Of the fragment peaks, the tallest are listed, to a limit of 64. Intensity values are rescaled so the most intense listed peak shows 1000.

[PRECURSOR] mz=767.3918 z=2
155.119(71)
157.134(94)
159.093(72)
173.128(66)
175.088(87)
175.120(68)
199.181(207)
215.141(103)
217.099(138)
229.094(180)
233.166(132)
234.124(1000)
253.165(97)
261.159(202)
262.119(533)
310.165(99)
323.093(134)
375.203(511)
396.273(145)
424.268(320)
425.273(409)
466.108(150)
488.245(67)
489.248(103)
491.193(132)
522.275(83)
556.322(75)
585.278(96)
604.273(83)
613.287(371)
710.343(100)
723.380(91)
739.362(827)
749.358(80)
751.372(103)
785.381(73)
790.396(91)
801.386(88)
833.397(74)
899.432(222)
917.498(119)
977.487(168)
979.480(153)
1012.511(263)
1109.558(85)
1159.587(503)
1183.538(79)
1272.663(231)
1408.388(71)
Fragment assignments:
y4: 556.322
y6 +DN: 785.381
y7 +N: 899.432
y8 +I: 1012.511
y9 +F: 1159.587
y10 +I: 1272.663
b2 +NF: 262.119
b3 +I: 375.203
b4 +F: 522.275
a2: 234.124
int. NDNF: 491.193
Possible peptides:
* NFIFINDNFVYK: 99%
Elemental formula: C75H104N16O19 | Theoretical neutral mass: 1532.7664 Da | Error: +1.7 ppm | Share of listed intensity explained: 39% | Bonds covered: 6 of 11 | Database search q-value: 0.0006 | Order not shown by the fragments: N1-F2, D7-N8, F9-K12

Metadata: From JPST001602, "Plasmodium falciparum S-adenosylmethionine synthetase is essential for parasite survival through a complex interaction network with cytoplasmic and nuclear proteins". Sample details: organism: Plasmodium falciparum; strain: NF54; extract: streptavidin pull-down of biotinylated proteins; method: nanoLC-MS/MS Orbitrap Exploris 480 DDA positive mode. Proteolytic enzyme: trypsin. For these spectra the fragmentation method was HCD.